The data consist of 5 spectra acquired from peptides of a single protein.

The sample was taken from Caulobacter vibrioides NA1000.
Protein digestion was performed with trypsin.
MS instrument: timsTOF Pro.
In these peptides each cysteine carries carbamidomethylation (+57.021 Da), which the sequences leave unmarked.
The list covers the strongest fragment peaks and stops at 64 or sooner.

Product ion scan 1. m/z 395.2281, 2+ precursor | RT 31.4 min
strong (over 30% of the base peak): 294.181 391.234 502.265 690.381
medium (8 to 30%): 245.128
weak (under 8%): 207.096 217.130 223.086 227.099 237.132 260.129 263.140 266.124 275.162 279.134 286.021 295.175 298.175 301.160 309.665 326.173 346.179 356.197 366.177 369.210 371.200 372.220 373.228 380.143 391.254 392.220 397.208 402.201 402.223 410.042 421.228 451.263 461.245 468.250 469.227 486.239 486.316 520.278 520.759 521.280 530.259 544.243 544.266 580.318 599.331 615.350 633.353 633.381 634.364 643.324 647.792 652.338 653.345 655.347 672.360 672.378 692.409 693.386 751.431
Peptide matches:
1) VGLEPFK (0.99)
Explained peaks:
internal-PF: 245.128
y2+: 294.181
y3+: 391.234
internal-GLEP: 397.208
y4-H2O+: 502.265
y4+: 520.278
y5-H2O+: 615.350
y6+: 690.381

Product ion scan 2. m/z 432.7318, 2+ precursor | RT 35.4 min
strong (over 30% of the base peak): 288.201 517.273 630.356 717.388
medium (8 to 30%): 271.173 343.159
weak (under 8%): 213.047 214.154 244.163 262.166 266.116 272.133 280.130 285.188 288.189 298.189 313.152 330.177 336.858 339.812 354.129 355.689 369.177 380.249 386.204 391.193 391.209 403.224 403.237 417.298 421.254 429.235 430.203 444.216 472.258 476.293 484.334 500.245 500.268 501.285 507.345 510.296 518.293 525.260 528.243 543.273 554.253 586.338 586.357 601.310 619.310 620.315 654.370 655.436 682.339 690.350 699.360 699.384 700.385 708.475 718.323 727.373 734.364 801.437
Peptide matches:
1) FSLNDLR (0.99)
Explained peaks:
y2-NH3+: 271.173
y2+: 288.201
b3-H2O+: 330.177
internal-LND: 343.159
y3-NH3+: 386.204
y3+: 403.224
b4-H2O+: 444.216
y4-NH3+: 500.245
y4+: 517.273
y5+: 630.356
b6+: 690.350
y6-H2O+: 699.384
y6+: 717.388

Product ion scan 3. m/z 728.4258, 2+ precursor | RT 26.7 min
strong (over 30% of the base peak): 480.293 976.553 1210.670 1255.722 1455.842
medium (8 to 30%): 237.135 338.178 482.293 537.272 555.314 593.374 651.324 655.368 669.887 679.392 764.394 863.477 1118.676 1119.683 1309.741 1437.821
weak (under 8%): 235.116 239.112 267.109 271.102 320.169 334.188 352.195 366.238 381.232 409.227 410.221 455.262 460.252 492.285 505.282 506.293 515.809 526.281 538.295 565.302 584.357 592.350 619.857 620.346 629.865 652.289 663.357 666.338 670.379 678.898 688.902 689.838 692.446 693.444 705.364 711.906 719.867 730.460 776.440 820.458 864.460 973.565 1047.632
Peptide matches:
1) VTHAQNLVLPHVK (0.99)
Explained peaks:
internal-HV: 237.135
internal-TH: 239.112
b3-H2O+: 320.169
internal-PHV: 334.188
b3+: 338.178
b4+: 409.227
internal-QNLV: 455.262
y4+: 480.293
y9-NH3++: 515.809
b5+: 537.272
y5+: 593.374
y11-NH3++: 619.857
b6+: 651.324
b12++: 655.368
y12-H2O++: 669.887
y12-NH3++: 670.379
y12++: 678.898
y6+: 692.446
b7+: 764.394
b8+: 863.477
b9+: 976.553
y9+: 1047.632
y10+: 1118.676
y10+ isotope: 1119.683
b11+: 1210.670
y11+: 1255.722
b12+: 1309.741
p+: 1455.842

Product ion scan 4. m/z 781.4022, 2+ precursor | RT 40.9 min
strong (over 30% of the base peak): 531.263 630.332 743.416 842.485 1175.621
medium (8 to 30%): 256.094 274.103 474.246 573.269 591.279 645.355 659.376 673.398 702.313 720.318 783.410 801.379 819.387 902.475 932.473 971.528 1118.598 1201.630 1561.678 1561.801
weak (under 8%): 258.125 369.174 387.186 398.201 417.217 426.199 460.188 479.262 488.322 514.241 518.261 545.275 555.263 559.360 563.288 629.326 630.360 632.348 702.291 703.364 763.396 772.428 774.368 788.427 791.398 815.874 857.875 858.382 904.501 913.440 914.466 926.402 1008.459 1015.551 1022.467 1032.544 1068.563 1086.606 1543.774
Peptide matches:
1) DGTLGFEVIVGGGQGR (0.99)
Explained peaks:
b3-H2O+: 256.094
b3+: 274.103
b4-H2O+: 369.174
b4+: 387.186
y4+: 417.217
b5-H2O+: 426.199
y5+: 474.246
y6-NH3+: 514.241
y6+: 531.263
b6-H2O+: 573.269
b6+: 591.279
y7+: 630.332
b7-H2O+: 702.313
b7+: 720.318
y8+: 743.416
a8+: 791.398
b8-H2O+: 801.379
b8+: 819.387
y9+: 842.485
b9-H2O+: 914.466
b9+: 932.473
y10+: 971.528
y11+: 1118.598
y12+: 1175.621
p+: 1561.801

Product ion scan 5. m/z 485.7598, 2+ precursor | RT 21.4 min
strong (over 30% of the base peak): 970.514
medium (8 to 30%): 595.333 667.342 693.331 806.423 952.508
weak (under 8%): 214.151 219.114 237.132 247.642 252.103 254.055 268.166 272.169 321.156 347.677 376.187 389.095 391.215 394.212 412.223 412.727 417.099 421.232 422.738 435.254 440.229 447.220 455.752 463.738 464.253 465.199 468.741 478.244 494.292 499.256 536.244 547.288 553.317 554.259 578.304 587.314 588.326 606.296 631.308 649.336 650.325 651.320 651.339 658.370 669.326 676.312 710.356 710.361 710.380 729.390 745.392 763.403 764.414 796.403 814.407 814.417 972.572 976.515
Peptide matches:
1) FLDTYRR (0.99)
Explained peaks:
b3+: 376.187
y6++: 412.223
y3+: 494.292
internal-DTYR: 536.244
y4-NH3+: 578.304
y4+: 595.333
y5-NH3+: 693.331
y5+: 710.356
b6+: 796.403
y6-NH3+: 806.423
p+: 970.514

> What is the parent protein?
Sulfite reductase, beta subunit (cysI, A0A0H3C5T3).

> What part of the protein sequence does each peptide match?
DGTLGFEVIVGGGQGR (194-209), FSLNDLR (366-372), VTHAQNLVLPHVK (373-385), FLDTYRR (531-537), VGLEPFK (538-544).

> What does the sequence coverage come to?
50 of 552 residues covered (9%).